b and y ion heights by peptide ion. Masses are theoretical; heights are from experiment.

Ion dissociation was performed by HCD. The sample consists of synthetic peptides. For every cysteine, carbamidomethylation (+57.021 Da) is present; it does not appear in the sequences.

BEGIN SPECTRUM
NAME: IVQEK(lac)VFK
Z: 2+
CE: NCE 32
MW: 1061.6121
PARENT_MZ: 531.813
Ion m/z,Intensity %,annotation
147.1128,26,y1
213.1598,43,b2
294.1812,25,y2
297.1865,3,y4++
335.6921,1,b5++
341.2183,12,b3
393.2496,8,y3
425.7371,8,y6++
470.2609,1,b4
475.2713,4,y7++
593.3657,23,y4
722.4083,39,y5
769.4454,1,b6
850.4669,100,y6
949.5353,39,y7
END SPECTRUM

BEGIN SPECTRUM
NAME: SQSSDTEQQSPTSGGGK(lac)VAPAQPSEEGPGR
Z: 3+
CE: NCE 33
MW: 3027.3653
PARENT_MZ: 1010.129
Ion m/z,Intensity %,annotation
175.1190,7,y1
216.0979,11,b2
303.1299,2,b3
329.1932,3,y3
386.2146,19,y4
414.6960,4,y8++
515.2573,7,y5
562.7702,7,y11++
598.2888,3,y12++
606.2366,3,b6
644.2998,3,y6
731.3318,3,y7
735.2792,3,b7
828.3846,75,y8
863.3377,3,b8
956.4432,11,y9
991.3963,8,b9
1001.4534,4,b20++
1027.4803,9,y10
1078.4283,4,b10
1124.5331,100,y11
1195.5702,41,y12
1294.6385,14,y13
1534.6252,3,b16
END SPECTRUM

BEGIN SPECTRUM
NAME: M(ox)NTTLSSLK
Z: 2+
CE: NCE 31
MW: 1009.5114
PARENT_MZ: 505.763
Ion m/z,Intensity %,annotation
147.1128,100,y1
260.1969,13,y2
262.0856,29,b2
347.2289,19,y3
434.2609,29,y4
464.1810,4,b4
547.3450,7,y5
648.3926,33,y6
749.4404,33,y7
863.4833,8,y8
END SPECTRUM

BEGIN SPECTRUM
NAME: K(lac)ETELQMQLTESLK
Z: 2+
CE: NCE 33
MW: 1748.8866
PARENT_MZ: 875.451
Ion m/z,Intensity %,annotation
147.1128,77,y1
260.1969,18,y2
330.1660,100,b2
347.2289,37,y3
431.2137,79,b3
476.2715,20,y4
560.2562,25,b4
577.3192,50,y5
673.3403,11,b5
690.4033,40,y6
818.4618,34,y7
949.5023,79,y8
1077.5609,65,y9
1190.6449,70,y10
1319.6875,26,y11
1420.7352,71,y12
1549.7778,12,y13
END SPECTRUM

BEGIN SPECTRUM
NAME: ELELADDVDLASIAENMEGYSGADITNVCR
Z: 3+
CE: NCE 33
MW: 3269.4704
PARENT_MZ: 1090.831
Ion m/z,Intensity %,annotation
175.1190,100,y1
243.1339,20,b2
762.3927,37,y6
1005.4782,23,y9
1092.5103,32,y10
1255.5736,23,y11
1312.5950,28,y12
END SPECTRUM

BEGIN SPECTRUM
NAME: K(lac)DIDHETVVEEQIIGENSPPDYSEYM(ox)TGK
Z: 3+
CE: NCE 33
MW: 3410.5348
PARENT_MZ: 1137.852
Ion m/z,Intensity %,annotation
147.1128,7,y1
204.1343,16,y2
305.1819,35,y3
316.1503,13,b2
429.2344,10,b3
452.2173,24,y4
456.2089,14,b7++
505.7431,21,b8++
555.2773,12,b9++
615.2807,19,y5
619.7986,22,b10++
652.2792,65,y11++
681.3203,30,b5
684.3199,22,b11++
744.3232,16,y6
748.3492,16,b12++
810.3628,44,b6
831.3553,18,y7
911.4105,39,b7
994.4186,19,y8
1010.4789,97,b8
1011.4868,65,b17++
1109.4456,14,y9
1109.5474,100,b9
1206.4983,31,y10
1238.5900,54,b10
1303.5511,71,y11
1367.6326,32,b11
1390.5831,14,y12
1495.6910,32,b12
1608.7751,12,b13
END SPECTRUM

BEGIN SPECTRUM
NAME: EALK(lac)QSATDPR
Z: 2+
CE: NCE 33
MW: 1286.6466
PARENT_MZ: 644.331
Ion m/z,Intensity %,annotation
175.1190,9,y1
201.0870,9,b2
272.1717,100,y2
314.1711,1,b3
365.1925,1,b6++
387.1987,1,y3
487.7487,1,y8++
488.2463,1,y4
514.2871,3,b4
559.2834,3,y5
642.3457,1,b5
646.3155,17,y6
729.3777,1,b6
774.3741,21,y7
800.4149,2,b7
974.4902,9,y8
1087.5742,4,y9
END SPECTRUM

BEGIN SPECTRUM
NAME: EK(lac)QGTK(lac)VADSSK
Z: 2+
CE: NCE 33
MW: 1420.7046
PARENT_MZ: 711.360
Ion m/z,Intensity %,annotation
147.1128,8,y1
234.1448,11,y2
321.1768,31,y3
330.1660,27,b2
403.7163,2,y7++
436.2038,33,y4
454.2402,2,y8++
458.2245,8,b3
507.2409,67,y5
546.7802,4,y10++
606.3093,43,y6
646.8383,3,y11++
806.4254,30,y7
907.4731,18,y8
964.4946,100,y9
1092.5531,50,y10
END SPECTRUM

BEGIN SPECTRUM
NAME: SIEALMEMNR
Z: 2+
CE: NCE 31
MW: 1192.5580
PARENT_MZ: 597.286
Ion m/z,Intensity %,annotation
175.1190,40,y1
201.1234,100,b2
289.1619,8,y2
330.1660,37,b3
340.6464,2,y5++
397.1884,4,y6++
401.2031,18,b4
420.2024,30,y3
432.7069,3,y7++
514.2871,2,b5
549.2449,44,y4
645.3276,1,b6
680.2855,90,y5
774.3702,3,b7
793.3695,57,y6
864.4066,57,y7
993.4492,98,y8
1019.4536,1,b9
END SPECTRUM

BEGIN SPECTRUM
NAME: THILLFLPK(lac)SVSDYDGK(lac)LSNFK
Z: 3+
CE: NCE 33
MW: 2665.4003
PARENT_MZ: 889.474
Ion m/z,Intensity %,annotation
147.1128,26,y1
239.1139,35,b2
294.1812,24,y2
352.1979,48,b3
408.2242,19,y3
465.2820,39,b4
495.2562,46,y4
578.3661,43,b5
608.3402,35,y5
725.4344,96,b6
838.5186,100,b7
843.9587,48,b14++
865.4778,38,y7
901.4722,8,b15++
914.9518,10,y15++
971.4938,15,y16++
980.5048,31,y8
1143.5681,24,y9
1258.5950,24,y10
1345.6271,59,y11
1444.6954,10,y12
1531.7275,23,y13
END SPECTRUM

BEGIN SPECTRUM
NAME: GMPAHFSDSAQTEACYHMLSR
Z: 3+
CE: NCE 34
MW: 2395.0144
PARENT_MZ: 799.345
Ion m/z,Intensity %,annotation
175.1190,65,y1
189.0692,6,b2
262.1510,27,y2
286.1220,11,b3
322.1709,26,y5++
375.2350,35,y3
494.2180,20,b5
506.2755,64,y4
519.2364,28,y8++
634.2816,13,y10++
641.2864,22,b6
643.3344,73,y5
698.3109,10,y11++
806.3978,61,y6
843.3454,10,b8
878.3749,34,y15++
951.9091,13,y16++
966.4284,79,y7
1001.4146,16,b10
1020.4385,32,y17++
1037.4656,100,y8
1129.4731,15,b11
1166.5082,63,y9
1267.5558,68,y10
1395.6144,15,y11
1466.6515,8,y12
END SPECTRUM